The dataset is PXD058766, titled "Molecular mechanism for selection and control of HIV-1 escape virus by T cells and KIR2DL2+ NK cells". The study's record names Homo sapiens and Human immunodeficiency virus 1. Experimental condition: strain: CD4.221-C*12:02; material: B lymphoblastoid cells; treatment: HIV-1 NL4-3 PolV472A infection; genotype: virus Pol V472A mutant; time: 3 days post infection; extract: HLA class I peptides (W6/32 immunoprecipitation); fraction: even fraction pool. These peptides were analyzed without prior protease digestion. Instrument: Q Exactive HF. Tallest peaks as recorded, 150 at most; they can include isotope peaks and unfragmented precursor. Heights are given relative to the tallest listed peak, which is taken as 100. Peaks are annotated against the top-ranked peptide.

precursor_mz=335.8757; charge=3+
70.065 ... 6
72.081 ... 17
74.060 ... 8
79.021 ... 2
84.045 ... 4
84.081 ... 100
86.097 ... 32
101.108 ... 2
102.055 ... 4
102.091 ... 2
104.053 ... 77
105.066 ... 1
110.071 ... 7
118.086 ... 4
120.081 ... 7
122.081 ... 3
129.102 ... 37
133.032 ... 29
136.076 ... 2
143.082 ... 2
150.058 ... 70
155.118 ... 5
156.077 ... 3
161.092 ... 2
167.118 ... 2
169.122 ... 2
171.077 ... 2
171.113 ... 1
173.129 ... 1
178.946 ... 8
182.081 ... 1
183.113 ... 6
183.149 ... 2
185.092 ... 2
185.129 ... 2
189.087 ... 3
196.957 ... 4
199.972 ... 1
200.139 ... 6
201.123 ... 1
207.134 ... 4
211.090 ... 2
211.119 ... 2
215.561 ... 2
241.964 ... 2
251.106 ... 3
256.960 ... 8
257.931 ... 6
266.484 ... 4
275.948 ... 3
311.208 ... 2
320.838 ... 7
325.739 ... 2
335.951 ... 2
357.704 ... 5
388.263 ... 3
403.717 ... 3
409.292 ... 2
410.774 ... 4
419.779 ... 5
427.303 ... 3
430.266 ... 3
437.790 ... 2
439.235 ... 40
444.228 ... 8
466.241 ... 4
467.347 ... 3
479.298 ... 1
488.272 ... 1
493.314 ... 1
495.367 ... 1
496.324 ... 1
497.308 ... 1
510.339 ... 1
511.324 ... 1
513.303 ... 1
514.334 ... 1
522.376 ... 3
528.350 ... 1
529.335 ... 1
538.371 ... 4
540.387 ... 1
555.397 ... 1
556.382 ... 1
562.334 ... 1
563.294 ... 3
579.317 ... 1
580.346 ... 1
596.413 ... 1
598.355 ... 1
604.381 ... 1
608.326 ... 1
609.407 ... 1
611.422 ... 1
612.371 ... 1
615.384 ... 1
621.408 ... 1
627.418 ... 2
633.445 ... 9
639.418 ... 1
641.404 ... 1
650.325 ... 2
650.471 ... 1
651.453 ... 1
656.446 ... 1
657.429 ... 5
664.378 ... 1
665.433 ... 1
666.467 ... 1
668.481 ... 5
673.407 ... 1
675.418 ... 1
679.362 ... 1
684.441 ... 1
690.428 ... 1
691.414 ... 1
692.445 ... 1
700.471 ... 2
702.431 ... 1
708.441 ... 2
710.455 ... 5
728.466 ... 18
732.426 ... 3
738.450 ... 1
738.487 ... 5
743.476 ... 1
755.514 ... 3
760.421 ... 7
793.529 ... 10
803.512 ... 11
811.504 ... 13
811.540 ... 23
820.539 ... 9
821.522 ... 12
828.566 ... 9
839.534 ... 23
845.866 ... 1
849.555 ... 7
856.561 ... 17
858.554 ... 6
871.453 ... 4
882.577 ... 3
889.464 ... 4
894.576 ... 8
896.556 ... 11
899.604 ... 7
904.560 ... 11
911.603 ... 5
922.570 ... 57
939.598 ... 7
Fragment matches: 150.058 = y1 | 251.106 = y2 | 579.317 = y5 | 200.139 = b2 | 427.303 = b4 | 555.397 = b5 | 668.481 = b6 | 755.514 = b7 | 856.561 = b8 | 183.113 = b2-NH3 | 311.208 = b3-NH3 | 409.292 = b4-H2O | 538.371 = b5-NH3 | 650.471 = b6-H2O | 651.453 = b6-NH3 | 325.739 = b6-H2O²⁺ | 738.487 = b7-NH3 | 839.534 = b8-NH3 | 419.779 = b8-H2O²⁺ | 101.108 = a1 | 828.566 = a8 | 430.266 = KIST internal | 72.081 = imm. V | 74.060 = imm. T | 84.081 = imm. K-NH3 | 86.097 = imm. L/I | 104.053 = imm. M
Peptide call: KAKVKISTM
Posterior probability: 99%
Runners-up: none found
Molecular formula: C44H84N12O12S | Monoisotopic mass: 1004.6052 Da | Precursor error: +0.0 ppm | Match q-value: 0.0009 | From protein: Sodium channel and clathrin linker 1 (SCLT1, Q96NL6) | Protein's organism: Homo sapiens | Precursor neutral mass: 1004.605 Da | Order taken from the database: K1-A2, K3-V4